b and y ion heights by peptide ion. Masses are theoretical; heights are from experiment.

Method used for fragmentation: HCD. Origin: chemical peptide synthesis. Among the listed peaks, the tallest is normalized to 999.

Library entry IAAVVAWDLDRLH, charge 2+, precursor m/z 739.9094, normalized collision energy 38
156.077 / 250 (y(1))
185.128 / 829 (b(2))
256.166 / 999 (b(3))
269.161 / 60 (y(2))
355.234 / 230 (b(4))
425.262 / 260 (y(3))
454.302 / 30 (b(5))
477.743 / 20 (y(7)(2+))
513.262 / 30 (y(8)(2+))
540.289 / 60 (y(4))
562.796 / 20 (y(9)(2+))
653.373 / 310 (y(5))
768.400 / 200 (y(6))
954.479 / 290 (y(7))
1025.516 / 420 (y(8))
1124.585 / 320 (y(9))
1210.658 / 20 (b(11))
1223.653 / 50 (y(10))
1294.690 / 50 (y(11))
1365.727 / 20 (y(12))

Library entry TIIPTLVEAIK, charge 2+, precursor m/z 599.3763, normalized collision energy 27
147.113 / 10 (y(1))
215.139 / 929 (b(2))
328.223 / 170 (b(3))
435.768 / 539 (y(8)(2+))
460.277 / 20 (y(4))
492.310 / 290 (y(9)(2+))
559.345 / 30 (y(5))
672.429 / 30 (y(6))
773.477 / 50 (y(7))
870.529 / 999 (y(8))
983.614 / 190 (y(9))

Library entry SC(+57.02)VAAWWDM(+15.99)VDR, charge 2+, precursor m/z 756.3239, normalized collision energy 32
175.119 / 310 (y(1))
248.070 / 999 (b(2))
290.146 / 90 (y(2))
347.138 / 500 (b(3))
389.214 / 60 (y(3))
418.175 / 210 (b(4))
489.213 / 100 (b(5))
536.250 / 160 (y(4))
651.277 / 200 (y(5))
675.292 / 30 (b(6))
837.356 / 519 (y(6))
1023.435 / 579 (y(7))
1094.472 / 440 (y(8))
1165.510 / 480 (y(9))
1264.578 / 210 (y(10))

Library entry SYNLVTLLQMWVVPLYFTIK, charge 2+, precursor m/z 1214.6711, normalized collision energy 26
361.245 / 64 (y(3))
365.146 / 149 (b(3))
478.230 / 298 (b(4))
508.313 / 170 (y(4))
577.298 / 149 (b(5))
671.376 / 64 (y(5))
678.346 / 149 (b(6))
791.430 / 213 (b(7))
881.513 / 999 (y(7))
904.514 / 276 (b(8))
980.582 / 638 (y(8))
1032.572 / 42 (b(9))
1079.650 / 446 (y(9))
1163.613 / 276 (b(10))
1265.729 / 680 (y(10))
1349.692 / 64 (b(11))
1396.770 / 404 (y(11))
1524.828 / 319 (y(12))
1637.912 / 191 (y(13))

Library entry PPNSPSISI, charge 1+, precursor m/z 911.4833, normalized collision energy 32
195.113 / 70 (b(2))
219.134 / 50 (y(2))
309.156 / 430 (b(3))
332.218 / 50 (y(3))
396.188 / 999 (b(4))
419.250 / 20 (y(4))
493.241 / 60 (b(5))
516.303 / 450 (y(5))
580.273 / 330 (b(6))
603.335 / 110 (y(6))
693.357 / 410 (b(7))
717.378 / 30 (y(7))
780.389 / 180 (b(8))
814.430 / 320 (y(8))

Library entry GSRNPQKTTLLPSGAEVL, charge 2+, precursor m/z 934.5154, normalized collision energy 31
132.102 / 20 (y(1))
231.170 / 50 (y(2))
301.162 / 80 (b(3))
415.205 / 180 (b(4))
512.258 / 20 (b(5))
598.841 / 70 (b(11)(2+))
640.316 / 160 (b(6))
647.367 / 40 (b(12)(2+))
672.356 / 789 (y(7))
690.883 / 50 (b(13)(2+))
719.394 / 30 (b(14)(2+))
754.913 / 150 (b(15)(2+))
768.411 / 200 (b(7))
785.440 / 150 (y(8))
819.434 / 490 (b(16)(2+))
868.968 / 330 (b(17)(2+))
869.459 / 490 (b(8))
898.524 / 20 (y(9))
970.506 / 50 (b(9))
999.572 / 30 (y(10))
1083.591 / 270 (b(10))
1196.675 / 999 (b(11))